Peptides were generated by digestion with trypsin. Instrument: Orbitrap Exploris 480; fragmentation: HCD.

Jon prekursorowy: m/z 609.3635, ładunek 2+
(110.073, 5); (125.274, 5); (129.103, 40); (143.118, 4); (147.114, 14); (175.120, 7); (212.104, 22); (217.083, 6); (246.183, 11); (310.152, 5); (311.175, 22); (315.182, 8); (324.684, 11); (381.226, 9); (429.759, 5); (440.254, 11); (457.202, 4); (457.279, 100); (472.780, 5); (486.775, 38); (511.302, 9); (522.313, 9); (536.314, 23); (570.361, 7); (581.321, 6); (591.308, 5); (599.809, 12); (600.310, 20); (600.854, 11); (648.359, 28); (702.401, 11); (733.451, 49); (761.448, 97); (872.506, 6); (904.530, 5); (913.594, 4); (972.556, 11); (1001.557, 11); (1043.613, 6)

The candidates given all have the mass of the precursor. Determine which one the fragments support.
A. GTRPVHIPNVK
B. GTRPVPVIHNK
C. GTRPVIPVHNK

Chosen: A (GTRPVHIPNVK).

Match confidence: 99%
Identified fragments:
110.073 → H immonium
129.103 → y1-H2O
147.114 → y1
212.104 → internal PN
246.183 → y2
311.175 → internal PNV
315.182 → b3
324.684 → b6++
381.226 → b7++
429.759 → b8++
440.254 → y4-NH3
457.279 → y4
486.775 → b9++
511.302 → b5
536.314 → b10++
570.361 → y5
600.854 → prec-NH3++
648.359 → b6
733.451 → a7
761.448 → b7
972.556 → b9